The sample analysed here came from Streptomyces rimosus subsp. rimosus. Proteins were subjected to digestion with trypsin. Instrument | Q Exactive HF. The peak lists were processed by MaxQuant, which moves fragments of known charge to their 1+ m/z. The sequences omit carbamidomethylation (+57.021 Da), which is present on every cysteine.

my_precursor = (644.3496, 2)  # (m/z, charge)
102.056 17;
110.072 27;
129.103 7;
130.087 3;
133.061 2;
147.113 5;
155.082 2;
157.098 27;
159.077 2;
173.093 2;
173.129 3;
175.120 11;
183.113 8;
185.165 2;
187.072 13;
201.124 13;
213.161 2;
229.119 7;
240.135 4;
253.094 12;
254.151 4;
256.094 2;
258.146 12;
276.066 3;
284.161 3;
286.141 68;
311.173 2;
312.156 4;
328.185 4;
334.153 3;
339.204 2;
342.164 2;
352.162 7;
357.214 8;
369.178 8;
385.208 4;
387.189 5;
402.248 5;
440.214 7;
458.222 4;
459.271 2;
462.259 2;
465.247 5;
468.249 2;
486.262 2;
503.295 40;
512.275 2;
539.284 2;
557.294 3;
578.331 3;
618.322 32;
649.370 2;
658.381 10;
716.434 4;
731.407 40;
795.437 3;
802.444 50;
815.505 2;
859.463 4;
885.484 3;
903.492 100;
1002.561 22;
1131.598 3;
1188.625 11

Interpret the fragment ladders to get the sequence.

Precursor neutral mass is 1286.685 Da (m/z 644.3496, charge state 2+).

y ladder as read from the C-terminus, with water plus a proton (19.018) as the base:
y1 175.120: +156.102 = R
y ion 402.248: +227.128 = a gap consistent with A + R, or L/I + N, or Q + V
y ion 503.295: +101.047 = T
y ion 618.322: +115.027 = D
y ion 731.407: +113.085 = L/I
y ion 802.444: +71.037 = A
y ion 903.492: +101.048 = T
y ion 1002.561: +99.069 = V
y ion 1131.598: +129.037 = E
y ion 1188.625: +57.027 = G
What is left from the last y ion to MH+: 99.07 = V

b ladder as read from the N-terminus, with a proton (1.007) as the base:
b ion 157.098: +156.091 = a gap consistent with R, or G + V
b ion 286.141: +129.043 = E
b ion 385.208: +99.067 = V
b ion 486.262: +101.054 = T
b ion 557.294: +71.032 = A

Together the steps give VGEVTALDT[227.128 Da]R, with each open stretch written as its mass. Leu and Ile weigh the same, so both are written L.

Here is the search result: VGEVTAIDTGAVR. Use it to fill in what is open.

227.128: GAV, 227.127 by calculation
Whole peptide: calculated 1286.683 Da, measured 1286.685.

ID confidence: 99%
Explained peaks: imm E (102.056) | a2 (129.103) | int. TA-18 (155.082) | b2 (157.098) | int. TG (159.077) | int. TA (173.093) | int. VT-28 (173.129) | y1 (175.120) | int. VT-18 (183.113) | int. GE (187.072) | int. VT (201.124) | int. EV (229.119) | a3 (258.146) | b3 (286.141) | a4 (357.214) | b4 (385.208) | int. GEVT (387.189) | y4 (402.248) | b5-18 (468.249) | b5 (486.262) | y5 (503.295) | b6-18 (539.284) | b6 (557.294) | y6 (618.322) | y7 (731.407) | y8 (802.444) | y9-18 (885.484) | y9 (903.492) | y10 (1002.561) | y11 (1131.598) | y12 (1188.625)